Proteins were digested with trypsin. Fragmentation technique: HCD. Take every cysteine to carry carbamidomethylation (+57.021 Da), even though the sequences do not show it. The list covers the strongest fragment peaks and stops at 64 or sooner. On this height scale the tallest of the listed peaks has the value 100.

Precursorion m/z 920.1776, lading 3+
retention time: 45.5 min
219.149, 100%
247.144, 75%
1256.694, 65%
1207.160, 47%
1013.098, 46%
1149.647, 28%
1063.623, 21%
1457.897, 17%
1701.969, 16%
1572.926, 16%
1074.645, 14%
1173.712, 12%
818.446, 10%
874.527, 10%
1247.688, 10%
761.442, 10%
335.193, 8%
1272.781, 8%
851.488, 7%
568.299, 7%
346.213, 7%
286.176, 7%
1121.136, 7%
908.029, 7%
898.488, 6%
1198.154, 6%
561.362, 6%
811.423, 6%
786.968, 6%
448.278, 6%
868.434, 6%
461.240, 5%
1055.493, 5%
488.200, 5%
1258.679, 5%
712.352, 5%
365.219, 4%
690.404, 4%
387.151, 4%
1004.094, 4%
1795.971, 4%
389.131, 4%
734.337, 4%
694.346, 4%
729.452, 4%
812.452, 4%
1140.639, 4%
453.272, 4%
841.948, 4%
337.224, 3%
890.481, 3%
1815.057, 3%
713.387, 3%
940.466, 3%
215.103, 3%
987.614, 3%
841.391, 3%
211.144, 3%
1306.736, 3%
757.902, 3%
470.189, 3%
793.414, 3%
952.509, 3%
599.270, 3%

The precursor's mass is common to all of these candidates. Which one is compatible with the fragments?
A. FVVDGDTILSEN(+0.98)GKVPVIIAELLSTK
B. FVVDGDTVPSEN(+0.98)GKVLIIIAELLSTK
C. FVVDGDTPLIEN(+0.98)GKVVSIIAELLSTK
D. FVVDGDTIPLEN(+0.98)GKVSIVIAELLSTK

Option C.

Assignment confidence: near certain
Marked peaks: y(3) 335.193 | y(4) 448.278 | y(5) 561.362 | y(6) 690.404 | y(7) 761.442 | y(8) 874.527 | y(9) 987.614 | y(10) 1074.645 | y(11) 1173.712 | y(12) 1272.781 | y(14) 1457.897 | y(14)^2+ 729.452 | y(15) 1572.926 | y(15)^2+ 786.968 | y(16) 1701.969 | y(16)^2+ 851.488 | y(17) 1815.057 | y(17)^2+ 908.029 | y(19)^2+ 1013.098 | y(20)^2+ 1063.623 | y(21)^2+ 1121.136 | y(22)^2+ 1149.647 | y(23)^2+ 1207.160 | y(24)^2+ 1256.694 | b(2) 247.144 | b(3) 346.213 | b(4) 461.240 | b(7) 734.337 | b(15)^2+ 793.414 | y(19)-18^2+ 1004.094 | y(22)-18^2+ 1140.639 | y(23)-18^2+ 1198.154 | a(2) 219.149 | internal PL 211.144 | internal VD 215.103 | internal VVS 286.176 | internal VDGD 387.151 | internal DGDT 389.131 | internal PLIE 453.272 | internal PLIEN(+0.98) 568.299